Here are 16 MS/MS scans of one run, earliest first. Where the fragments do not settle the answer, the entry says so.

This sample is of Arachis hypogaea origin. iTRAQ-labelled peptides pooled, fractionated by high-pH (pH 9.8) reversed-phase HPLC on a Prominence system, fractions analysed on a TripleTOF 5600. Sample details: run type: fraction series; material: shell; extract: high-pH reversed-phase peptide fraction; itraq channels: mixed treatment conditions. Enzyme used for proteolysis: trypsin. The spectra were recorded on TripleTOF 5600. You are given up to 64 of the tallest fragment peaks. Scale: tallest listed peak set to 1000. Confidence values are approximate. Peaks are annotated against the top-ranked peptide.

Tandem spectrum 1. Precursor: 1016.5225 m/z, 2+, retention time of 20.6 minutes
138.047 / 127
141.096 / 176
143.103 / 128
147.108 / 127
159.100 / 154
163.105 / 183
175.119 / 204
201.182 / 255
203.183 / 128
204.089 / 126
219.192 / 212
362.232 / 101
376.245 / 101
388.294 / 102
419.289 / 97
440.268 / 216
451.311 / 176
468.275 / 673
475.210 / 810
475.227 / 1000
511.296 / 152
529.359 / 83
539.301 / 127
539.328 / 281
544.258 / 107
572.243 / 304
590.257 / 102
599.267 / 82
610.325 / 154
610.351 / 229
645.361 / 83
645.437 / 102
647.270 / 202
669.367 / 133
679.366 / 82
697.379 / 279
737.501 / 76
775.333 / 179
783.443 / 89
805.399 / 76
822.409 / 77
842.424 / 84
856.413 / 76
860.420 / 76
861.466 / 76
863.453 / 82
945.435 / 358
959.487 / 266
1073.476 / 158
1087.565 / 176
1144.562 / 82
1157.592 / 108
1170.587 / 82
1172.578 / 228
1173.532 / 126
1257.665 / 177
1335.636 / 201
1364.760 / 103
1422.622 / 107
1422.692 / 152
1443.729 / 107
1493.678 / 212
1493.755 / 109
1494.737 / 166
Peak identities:
y1: 175.12
y5: 475.23
y6: 590.26
y7: 647.27
y8: 775.33
y10: 945.44
y11: 1073.48
y12: 1172.58
y13: 1335.64
y15: 1493.68
b1: 468.28
b3: 610.35
b4: 697.38
b7: 1087.57
b9: 1257.67
y6-18: 572.24
b4-18: 679.37
b5-18: 842.42
Ranking:
1. [iTRAQ8plex]-YAASYVQGLQGN[Deamidated]GAGDR - 80%

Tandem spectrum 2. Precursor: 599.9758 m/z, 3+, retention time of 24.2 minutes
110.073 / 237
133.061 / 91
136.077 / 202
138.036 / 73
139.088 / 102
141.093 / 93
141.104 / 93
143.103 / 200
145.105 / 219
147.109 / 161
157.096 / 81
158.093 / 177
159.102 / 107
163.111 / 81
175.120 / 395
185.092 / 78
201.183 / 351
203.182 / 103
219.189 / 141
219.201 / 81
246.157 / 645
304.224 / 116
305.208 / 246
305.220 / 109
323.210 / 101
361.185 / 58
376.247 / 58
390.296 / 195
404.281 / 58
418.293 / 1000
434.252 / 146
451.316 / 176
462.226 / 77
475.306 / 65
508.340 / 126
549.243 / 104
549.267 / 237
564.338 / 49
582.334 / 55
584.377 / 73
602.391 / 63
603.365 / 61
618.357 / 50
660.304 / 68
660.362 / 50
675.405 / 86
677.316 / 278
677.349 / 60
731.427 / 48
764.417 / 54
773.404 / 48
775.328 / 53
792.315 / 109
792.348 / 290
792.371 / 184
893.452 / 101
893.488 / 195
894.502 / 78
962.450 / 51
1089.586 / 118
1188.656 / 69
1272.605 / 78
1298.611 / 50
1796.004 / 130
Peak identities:
y1: 175.12
y2: 246.16
y3: 361.19
y4: 462.23
y5: 549.27
y6: 677.32
y7: 792.35
y9: 962.45
b1: 418.29
b3: 602.39
b6: 893.49
y1-17: 158.09
y6-17: 660.30
y7-17: 775.33
b3-18: 584.38
b4-18: 731.43
a1: 390.30
int(PS-28): 157.10
int(PS): 185.09
Ranking:
1. [iTRAQ8plex]-IPSFSGLN[Deamidated]QSTDAR - 98%
Precursor error: -8.7 ppm | Share of listed intensity explained: 44% | Bonds covered: 11 of 13 | Protein: Phosphoserine aminotransferase (Ahy_Scaffold1g107191, A0A444WUY4) | Location: 192-205 | Residues the ladder does not order: P2-S3, F4-S5

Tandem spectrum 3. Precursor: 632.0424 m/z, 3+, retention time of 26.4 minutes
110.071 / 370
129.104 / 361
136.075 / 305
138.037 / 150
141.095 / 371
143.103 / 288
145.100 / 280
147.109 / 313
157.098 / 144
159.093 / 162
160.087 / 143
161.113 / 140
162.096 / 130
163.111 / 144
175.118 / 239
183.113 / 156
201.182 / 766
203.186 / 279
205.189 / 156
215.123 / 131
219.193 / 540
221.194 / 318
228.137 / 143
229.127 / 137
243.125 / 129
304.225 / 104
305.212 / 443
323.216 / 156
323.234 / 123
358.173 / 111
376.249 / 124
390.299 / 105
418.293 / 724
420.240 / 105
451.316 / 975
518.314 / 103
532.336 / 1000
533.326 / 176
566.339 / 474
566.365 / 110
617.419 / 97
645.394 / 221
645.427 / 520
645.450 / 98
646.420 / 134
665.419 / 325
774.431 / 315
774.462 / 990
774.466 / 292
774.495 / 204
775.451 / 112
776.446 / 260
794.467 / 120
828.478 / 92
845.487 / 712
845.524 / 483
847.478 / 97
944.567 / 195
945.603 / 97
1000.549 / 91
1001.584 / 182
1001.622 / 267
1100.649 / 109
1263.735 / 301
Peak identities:
y1: 451.32
y2: 566.34
y3: 665.42
b1: 418.29
b2: 532.34
b3: 645.43
b4: 774.47
b5: 845.49
b6: 944.57
b7: 1001.58
b8: 1100.65
y4-18: 775.45
y4-17: 776.45
b5-17: 828.48
a1: 390.30
a3: 617.42
whole tag: 305.21
Ranking:
1. [iTRAQ8plex]-LNLEAVGVQVDK[iTRAQ8plex] selected as M+1 - 98%
Share of listed intensity explained: 38% | Bonds covered: 11 of 11 | Residues the ladder does not order: none

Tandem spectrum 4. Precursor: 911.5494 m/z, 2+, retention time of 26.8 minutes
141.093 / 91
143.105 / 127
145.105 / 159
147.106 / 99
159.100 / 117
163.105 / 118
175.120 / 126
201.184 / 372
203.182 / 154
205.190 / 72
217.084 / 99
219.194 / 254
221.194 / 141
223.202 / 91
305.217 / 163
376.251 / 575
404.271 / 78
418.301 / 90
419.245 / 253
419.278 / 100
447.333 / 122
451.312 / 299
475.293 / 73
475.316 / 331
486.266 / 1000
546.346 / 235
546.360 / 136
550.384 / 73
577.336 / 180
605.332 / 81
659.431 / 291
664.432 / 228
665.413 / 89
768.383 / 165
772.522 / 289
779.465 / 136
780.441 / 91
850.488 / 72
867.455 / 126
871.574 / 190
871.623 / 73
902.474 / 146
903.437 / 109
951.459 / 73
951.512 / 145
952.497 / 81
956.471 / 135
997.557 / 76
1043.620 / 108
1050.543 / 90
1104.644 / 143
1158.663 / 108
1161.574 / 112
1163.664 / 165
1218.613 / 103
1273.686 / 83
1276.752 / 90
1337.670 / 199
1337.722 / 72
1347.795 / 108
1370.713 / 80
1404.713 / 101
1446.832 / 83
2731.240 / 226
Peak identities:
y1: 451.31
y2: 550.38
y3: 664.43
y4: 779.47
y6: 951.51
y8: 1163.66
y9: 1276.75
y10: 1347.80
y11: 1446.83
b1: 376.25
b2: 475.32
b3: 546.36
b4: 659.43
b5: 772.52
b8: 1043.62
b9: 1158.66
Ranking:
1. [iTRAQ8plex]-AVALIVGDN[Deamidated]NVK[iTRAQ8plex] - 98%
Precursor error: +1.2 ppm | Share of listed intensity explained: 31% | Bonds covered: 10 of 11 | Residues the ladder does not order: G7-D8

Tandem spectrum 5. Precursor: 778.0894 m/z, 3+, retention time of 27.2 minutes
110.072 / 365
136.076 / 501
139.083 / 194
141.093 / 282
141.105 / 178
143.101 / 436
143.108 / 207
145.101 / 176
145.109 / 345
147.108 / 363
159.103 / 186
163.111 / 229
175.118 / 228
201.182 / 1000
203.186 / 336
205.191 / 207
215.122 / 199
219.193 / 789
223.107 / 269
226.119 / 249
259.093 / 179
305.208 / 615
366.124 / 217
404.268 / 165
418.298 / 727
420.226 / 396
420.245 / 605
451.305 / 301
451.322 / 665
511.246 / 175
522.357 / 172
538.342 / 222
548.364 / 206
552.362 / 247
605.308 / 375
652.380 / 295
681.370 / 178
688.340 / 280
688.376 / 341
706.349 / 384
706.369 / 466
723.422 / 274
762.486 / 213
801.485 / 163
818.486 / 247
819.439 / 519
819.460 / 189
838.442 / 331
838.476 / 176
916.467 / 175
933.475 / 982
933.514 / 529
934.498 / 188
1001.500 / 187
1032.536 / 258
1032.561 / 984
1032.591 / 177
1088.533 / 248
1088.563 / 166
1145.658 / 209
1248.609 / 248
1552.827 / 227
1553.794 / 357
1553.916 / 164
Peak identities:
y1: 451.32
y2: 538.34
y4: 723.42
y5: 838.44
y7: 1088.56
b1: 420.25
b3: 605.31
b4: 706.37
b5: 819.46
b7: 1032.56
b8: 1145.66
b6-17: 916.47
imm(Y): 136.08
Ranking:
1. [iTRAQ8plex]-N[Deamidated]GQTLNVLVSYDANSK[iTRAQ8plex] - 98%
Precursor error: -2.9 ppm | Share of listed intensity explained: 24% | Bonds covered: 11 of 15 | Residues the ladder does not order: G2-Q3, N6-V7, S10-Y11, A13-N14

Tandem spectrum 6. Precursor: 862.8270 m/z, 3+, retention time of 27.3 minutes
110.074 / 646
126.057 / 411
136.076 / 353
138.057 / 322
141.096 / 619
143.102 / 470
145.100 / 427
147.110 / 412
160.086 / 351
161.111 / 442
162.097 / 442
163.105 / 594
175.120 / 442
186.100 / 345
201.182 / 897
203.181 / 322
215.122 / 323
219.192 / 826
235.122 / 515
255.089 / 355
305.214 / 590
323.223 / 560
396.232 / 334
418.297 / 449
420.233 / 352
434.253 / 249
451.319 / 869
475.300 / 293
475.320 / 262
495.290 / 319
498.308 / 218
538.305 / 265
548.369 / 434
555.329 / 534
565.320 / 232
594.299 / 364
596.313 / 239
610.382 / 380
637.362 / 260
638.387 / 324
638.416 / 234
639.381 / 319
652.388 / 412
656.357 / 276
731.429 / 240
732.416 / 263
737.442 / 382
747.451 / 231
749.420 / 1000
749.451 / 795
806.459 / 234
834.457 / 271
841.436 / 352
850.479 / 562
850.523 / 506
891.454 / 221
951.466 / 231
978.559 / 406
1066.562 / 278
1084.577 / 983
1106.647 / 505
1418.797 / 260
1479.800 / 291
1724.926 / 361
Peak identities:
y1: 175.12
y5: 555.33
y6: 652.39
y7: 749.42
y8: 850.48
y10: 1084.58
y14: 1479.80
b1: 418.30
b2: 475.32
b3: 638.39
b4: 737.44
b5: 850.52
b7: 1106.65
y5-17: 538.31
y7-18: 731.43
y7-17: 732.42
y10-18: 1066.56
a3: 610.38
imm(H): 110.07
imm(Y): 136.08
whole tag: 305.21
Ranking:
1. [iTRAQ8plex]-IGYVLQQPGLQPHTPPPPVSR selected as M+1 - 99%
Share of listed intensity explained: 36% | Bonds covered: 12 of 20 | Residues the ladder does not order: P8-Q11, P12-H13, P17-S20

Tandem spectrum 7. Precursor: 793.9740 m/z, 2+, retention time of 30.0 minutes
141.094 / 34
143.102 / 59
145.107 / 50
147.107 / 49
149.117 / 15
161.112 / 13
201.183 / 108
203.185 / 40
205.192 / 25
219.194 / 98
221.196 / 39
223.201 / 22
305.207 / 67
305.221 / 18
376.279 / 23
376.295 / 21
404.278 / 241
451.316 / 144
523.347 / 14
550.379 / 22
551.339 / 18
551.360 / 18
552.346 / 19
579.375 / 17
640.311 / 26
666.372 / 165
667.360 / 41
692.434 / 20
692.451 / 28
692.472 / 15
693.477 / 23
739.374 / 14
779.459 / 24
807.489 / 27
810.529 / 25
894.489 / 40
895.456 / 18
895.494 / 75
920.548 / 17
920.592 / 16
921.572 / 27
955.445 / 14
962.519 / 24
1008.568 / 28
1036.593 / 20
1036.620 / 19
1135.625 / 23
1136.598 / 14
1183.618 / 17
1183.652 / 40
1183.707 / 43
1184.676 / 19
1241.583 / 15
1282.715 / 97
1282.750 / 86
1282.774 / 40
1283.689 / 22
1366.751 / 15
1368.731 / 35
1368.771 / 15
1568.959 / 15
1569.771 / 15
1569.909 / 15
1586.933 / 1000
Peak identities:
y1: 451.32
y2: 579.38
y3: 692.45
y4: 807.49
b1: 404.28
b2: 551.34
b3: 666.37
b4: 779.46
b5: 894.49
b7: 1135.63
a2: 523.35
b2 M+1: 552.35
b5 M+1: 895.49
Ranking:
1. [iTRAQ8plex]-VFDIDLQK[iTRAQ8plex] selected as M+1 - 99%
Share of listed intensity explained: 25% | Bonds covered: 7 of 7 | Residues the ladder does not order: none

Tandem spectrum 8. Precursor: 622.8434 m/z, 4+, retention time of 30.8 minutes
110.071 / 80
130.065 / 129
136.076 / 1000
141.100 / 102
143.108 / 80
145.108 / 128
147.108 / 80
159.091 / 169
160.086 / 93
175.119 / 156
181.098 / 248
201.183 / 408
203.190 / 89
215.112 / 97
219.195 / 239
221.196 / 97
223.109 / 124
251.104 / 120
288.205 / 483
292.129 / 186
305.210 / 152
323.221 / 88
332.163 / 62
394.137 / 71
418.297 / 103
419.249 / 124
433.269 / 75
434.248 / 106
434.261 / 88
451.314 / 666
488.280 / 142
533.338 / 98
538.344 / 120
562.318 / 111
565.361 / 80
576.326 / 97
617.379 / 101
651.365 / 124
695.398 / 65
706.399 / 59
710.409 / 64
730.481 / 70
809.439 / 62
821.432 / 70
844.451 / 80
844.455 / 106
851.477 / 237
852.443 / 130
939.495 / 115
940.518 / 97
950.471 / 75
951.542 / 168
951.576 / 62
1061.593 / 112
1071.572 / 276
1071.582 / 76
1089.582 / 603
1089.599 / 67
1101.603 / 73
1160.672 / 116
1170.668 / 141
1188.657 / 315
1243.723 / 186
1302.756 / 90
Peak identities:
y1: 451.31
y2: 538.34
b2: 576.33
b6(2+): 488.28
b7: 1089.60
b8: 1188.66
b9(2+): 651.37
y4-17: 706.40
y5-17: 821.43
b5-18: 844.46
b7-18: 1071.58
b8-18: 1170.67
a7: 1061.59
imm(Y): 136.08
whole tag: 305.21
Ranking:
1. [iTRAQ8plex]-RN[Deamidated]GQTLNVLVSYDANSK[iTRAQ8plex] - 80%

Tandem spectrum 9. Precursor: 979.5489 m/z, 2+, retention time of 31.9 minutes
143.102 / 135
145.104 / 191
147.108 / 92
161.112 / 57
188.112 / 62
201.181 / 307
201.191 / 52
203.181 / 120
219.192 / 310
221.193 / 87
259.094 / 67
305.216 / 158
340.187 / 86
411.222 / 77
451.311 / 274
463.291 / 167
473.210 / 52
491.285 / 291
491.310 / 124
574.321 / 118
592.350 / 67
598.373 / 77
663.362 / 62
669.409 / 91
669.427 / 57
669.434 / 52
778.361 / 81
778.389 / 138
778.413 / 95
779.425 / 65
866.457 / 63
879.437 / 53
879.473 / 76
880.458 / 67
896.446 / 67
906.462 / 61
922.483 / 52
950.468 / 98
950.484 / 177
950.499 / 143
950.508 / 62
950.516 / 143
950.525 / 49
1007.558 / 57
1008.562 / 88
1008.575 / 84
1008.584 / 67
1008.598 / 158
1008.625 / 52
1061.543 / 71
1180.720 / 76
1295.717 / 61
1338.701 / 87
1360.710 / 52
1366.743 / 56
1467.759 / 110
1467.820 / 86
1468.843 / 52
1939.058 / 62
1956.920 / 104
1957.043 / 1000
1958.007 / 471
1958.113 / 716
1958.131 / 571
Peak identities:
y1: 451.31
y3: 669.43
y6: 1008.60
y9: 1295.72
y10: 1366.74
y11: 1467.82
b1: 491.29
b2: 592.35
b4: 778.41
b5: 879.44
b6: 950.48
b10: 1360.71
b2-18: 574.32
a1: 463.29
Ranking:
1. [iTRAQ8plex]-WTADTAPIEAFK[iTRAQ8plex] - 99%
Precursor error: +3.2 ppm | Share of listed intensity explained: 19% | Bonds covered: 9 of 11 | Residues the ladder does not order: P7-E9

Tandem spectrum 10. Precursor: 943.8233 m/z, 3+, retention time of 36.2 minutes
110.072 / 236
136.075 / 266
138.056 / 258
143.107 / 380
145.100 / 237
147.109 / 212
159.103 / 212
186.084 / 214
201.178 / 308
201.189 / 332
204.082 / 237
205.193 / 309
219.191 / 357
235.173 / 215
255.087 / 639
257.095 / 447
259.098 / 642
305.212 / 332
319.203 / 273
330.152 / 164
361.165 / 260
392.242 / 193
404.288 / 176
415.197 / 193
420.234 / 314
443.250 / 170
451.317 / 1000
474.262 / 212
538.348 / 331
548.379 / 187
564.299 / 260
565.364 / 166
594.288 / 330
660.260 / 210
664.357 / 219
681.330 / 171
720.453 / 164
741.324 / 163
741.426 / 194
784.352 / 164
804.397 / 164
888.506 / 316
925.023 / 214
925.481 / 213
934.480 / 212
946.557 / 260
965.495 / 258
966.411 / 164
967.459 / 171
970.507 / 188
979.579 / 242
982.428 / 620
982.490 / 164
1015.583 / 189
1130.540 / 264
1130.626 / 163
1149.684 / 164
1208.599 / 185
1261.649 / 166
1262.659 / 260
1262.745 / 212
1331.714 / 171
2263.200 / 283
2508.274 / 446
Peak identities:
y1: 451.32
y6: 979.58
y8: 1149.68
y9: 1262.75
b1: 392.24
b4: 681.33
b6: 982.43
b11(2+): 784.35
imm(H): 110.07
imm(Y): 136.08
whole tag: 305.21
Ranking:
1. [iTRAQ8plex]-SSN[Deamidated]SWDPSYTHIGIDVNSIK[iTRAQ8plex] - 70%

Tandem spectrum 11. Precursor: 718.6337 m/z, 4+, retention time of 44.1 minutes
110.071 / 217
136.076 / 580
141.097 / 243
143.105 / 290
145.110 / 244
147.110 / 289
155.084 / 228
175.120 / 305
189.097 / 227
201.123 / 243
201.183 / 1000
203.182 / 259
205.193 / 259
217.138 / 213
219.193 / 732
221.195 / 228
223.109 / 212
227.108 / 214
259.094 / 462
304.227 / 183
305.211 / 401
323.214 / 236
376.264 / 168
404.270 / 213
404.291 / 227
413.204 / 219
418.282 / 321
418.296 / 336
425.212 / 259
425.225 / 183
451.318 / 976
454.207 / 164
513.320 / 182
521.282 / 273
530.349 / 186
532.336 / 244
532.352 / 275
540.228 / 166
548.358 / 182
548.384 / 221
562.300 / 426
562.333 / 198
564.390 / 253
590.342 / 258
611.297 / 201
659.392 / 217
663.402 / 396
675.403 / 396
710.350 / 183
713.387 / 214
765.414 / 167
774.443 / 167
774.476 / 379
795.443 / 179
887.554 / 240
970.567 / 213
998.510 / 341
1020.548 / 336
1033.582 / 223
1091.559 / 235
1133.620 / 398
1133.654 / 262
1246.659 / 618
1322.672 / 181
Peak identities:
y1: 451.32
y4: 795.44
b3: 590.34
b8: 1091.56
y5-17(2+): 425.23
whole tag: 305.21
Ranking:
1. [iTRAQ8plex]-VGEVDETGLQPFVESLASC[Carbamidomethyl]PK[iTRAQ8plex] selected as M+1 - 30%

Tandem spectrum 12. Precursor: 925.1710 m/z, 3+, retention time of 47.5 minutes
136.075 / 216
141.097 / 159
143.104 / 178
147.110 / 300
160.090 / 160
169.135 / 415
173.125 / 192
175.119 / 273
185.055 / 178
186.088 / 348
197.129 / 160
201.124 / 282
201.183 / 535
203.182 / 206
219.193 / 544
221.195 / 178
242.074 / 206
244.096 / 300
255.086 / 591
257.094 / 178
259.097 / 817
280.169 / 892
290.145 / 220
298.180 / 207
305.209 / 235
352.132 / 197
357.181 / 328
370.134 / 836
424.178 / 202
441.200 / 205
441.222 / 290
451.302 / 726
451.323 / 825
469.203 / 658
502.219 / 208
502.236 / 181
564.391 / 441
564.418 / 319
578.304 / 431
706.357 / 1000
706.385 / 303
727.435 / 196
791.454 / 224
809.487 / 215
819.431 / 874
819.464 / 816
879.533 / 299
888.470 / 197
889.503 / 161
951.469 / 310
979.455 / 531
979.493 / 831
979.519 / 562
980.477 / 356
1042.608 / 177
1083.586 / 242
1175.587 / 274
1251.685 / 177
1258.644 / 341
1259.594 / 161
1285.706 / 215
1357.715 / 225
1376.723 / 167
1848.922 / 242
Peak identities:
y1: 451.32
y2: 564.39
y5: 879.53
y6: 1042.61
y8: 1285.71
b3: 578.30
b4: 706.36
b5: 819.46
b6: 979.49
b8: 1175.59
y13-17(2+): 889.50
b9-18: 1258.64
b10-18: 1357.72
a5: 791.45
imm(Y): 136.08
whole tag: 305.21
Ranking:
1. [iTRAQ8plex]-TGN[Deamidated]QIC[Carbamidomethyl]PVTVLQDYSEVIK[iTRAQ8plex] - 95%
Precursor error: +3.0 ppm | Share of listed intensity explained: 29% | Bonds covered: 10 of 18 | Protein: Uncharacterized protein (Ahy_A05g023774, A0A445D4G8) | Location: 58-76 | Residues the ladder does not order: T1-N3, P7-V8, T9-L11, Q12-D13, S15-V17

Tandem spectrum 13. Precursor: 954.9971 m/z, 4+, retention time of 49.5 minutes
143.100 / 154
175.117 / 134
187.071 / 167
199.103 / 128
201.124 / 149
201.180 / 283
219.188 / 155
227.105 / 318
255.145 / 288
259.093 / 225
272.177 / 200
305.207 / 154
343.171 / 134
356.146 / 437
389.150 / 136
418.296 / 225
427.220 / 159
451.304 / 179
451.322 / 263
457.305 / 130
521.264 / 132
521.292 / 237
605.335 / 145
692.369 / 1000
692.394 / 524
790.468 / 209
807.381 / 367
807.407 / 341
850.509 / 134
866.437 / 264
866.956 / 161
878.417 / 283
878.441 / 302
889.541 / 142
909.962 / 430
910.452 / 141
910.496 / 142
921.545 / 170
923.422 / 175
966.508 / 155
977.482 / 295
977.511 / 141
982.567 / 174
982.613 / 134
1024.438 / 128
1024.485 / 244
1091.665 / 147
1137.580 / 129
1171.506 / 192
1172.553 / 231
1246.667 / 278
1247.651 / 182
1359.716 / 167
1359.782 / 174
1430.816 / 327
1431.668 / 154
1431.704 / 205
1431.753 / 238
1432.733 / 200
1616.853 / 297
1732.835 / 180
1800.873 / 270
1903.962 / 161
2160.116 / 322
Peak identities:
y1: 175.12
y2: 272.18
y5: 605.34
y6: 692.37
y7: 807.41
y8: 878.44
y9: 977.51
y13: 1431.70
b2: 521.29
b9: 1246.67
b11: 1430.82
b13: 1616.85
y2-17: 255.15
b15-17: 1800.87
int(PEE): 356.15
Ranking:
1. [iTRAQ8plex]-TDSRPSIANLAGENSIIDNLPEEVVAN[Deamidated]SYGLPR - 65%
2. [iTRAQ8plex]-TDSRPSIANLAGEN[Deamidated]SIIDNLPEEVVANSYGLPR - 10%
3. [iTRAQ8plex]-TDSRPSIAN[Deamidated]LAGENSIIDNLPEEVVANSYGLPR - 10%
The fragments leave the site open.

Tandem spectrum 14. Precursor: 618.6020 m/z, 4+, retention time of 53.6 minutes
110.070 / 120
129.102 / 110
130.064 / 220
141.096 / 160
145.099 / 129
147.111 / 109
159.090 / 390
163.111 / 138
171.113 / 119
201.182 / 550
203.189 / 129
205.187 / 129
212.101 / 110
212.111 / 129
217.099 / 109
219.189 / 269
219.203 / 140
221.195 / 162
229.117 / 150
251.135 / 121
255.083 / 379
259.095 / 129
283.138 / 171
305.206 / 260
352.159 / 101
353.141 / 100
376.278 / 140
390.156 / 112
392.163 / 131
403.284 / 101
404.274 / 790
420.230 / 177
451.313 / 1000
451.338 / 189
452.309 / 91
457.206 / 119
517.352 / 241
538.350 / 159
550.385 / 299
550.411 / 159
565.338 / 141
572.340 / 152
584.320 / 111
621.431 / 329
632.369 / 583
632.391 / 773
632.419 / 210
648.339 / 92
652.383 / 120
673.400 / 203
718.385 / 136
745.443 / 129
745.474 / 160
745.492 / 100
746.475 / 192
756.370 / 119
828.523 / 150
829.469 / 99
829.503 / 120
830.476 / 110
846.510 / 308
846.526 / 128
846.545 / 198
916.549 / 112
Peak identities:
y1: 451.31
y2: 550.39
y3: 621.43
b1: 404.27
b3: 632.39
b4: 745.47
b5: 846.53
b5-18: 828.52
imm(W): 159.09
Ranking:
1. [iTRAQ8plex]-VIDLTPN[Deamidated]ASSLWTFAVK[iTRAQ8plex] - 45%
2. [iTRAQ8plex]-VIDLTPNASSLWTFAVK[iTRAQ8plex] selected as M+1 - 40%
A deamidated peptide is hard to tell from a heavier isotope of the unmodified one.
Protein: Enoyl reductase (ER) domain-containing protein (Ahy_B03g067317, A0A445A6F4) | Location: 257-273

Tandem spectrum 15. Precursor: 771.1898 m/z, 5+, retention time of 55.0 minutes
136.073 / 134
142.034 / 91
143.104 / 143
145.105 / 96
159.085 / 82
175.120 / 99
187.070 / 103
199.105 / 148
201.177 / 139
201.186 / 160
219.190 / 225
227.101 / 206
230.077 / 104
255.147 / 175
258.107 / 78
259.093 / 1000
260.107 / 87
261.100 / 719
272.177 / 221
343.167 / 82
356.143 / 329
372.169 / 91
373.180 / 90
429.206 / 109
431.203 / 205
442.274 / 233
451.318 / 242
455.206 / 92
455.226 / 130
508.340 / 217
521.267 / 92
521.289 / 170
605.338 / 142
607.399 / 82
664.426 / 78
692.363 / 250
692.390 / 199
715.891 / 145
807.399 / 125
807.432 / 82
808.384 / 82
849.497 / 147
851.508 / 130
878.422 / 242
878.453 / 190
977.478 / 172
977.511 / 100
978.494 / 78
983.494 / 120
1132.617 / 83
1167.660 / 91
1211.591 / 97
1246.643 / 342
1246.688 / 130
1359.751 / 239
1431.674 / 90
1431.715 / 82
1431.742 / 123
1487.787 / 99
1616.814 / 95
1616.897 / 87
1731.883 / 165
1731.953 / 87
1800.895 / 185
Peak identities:
y1: 175.12
y2: 272.18
y4: 442.27
y5: 605.34
y6: 692.36
y7: 807.40
y8: 878.42
y9: 977.51
y13: 1431.72
y22(2+): 1211.59
b2: 521.29
b8: 1132.62
b9: 1246.69
b10: 1359.75
b11(2+): 715.89
b12: 1487.79
b14: 1731.88
b16(2+): 983.49
y2-17: 255.15
y8-17(2+): 431.20
b15-18: 1800.90
int(AGE): 258.11
int(PEE): 356.14
imm(Y): 136.07
Ranking:
1. [iTRAQ8plex]-TDSRPSIANLAGEN[Deamidated]SFIDNLPEEVVAN[Deamidated]SYGLPR - 90%
Precursor error: -1.1 ppm | Share of listed intensity explained: 37% | Bonds covered: 17 of 32 | Residues the ladder does not order: T1-D2, S3-A8, E13-N14, S15-F16, I17-L20, P21-V24, G30-L31

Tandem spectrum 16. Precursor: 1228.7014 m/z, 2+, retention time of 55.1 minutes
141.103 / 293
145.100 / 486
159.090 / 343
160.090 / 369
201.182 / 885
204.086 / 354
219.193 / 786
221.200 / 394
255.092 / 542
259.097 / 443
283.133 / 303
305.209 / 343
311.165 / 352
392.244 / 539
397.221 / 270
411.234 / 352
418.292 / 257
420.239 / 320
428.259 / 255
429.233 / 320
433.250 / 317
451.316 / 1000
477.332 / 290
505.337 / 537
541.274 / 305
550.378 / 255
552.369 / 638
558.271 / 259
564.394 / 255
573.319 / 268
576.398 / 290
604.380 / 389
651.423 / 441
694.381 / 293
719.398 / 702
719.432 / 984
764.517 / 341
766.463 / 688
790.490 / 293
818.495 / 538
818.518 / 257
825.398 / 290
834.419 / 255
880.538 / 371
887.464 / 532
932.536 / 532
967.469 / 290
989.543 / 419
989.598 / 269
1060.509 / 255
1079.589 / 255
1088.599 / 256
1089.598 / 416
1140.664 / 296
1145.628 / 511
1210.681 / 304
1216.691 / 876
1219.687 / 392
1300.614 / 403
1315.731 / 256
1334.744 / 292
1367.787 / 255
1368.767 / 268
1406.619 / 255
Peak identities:
y1: 451.32
y2: 552.37
y3: 651.42
y4: 764.52
y7: 1140.66
y10: 1367.79
b1: 392.24
b2: 505.34
b4: 719.43
b5: 818.50
b7: 932.54
b8: 989.54
b10: 1145.63
b11: 1216.69
b12: 1315.73
a2: 477.33
a3: 576.40
prec-17(2+): 1219.69
Ranking:
1. [iTRAQ8plex]-SLVDVGGGVGAVMNMIVTK[iTRAQ8plex] selected as M+1 - 95%
Share of listed intensity explained: 35% | Bonds covered: 14 of 18 | Residues the ladder does not order: V3-D4, M13-M15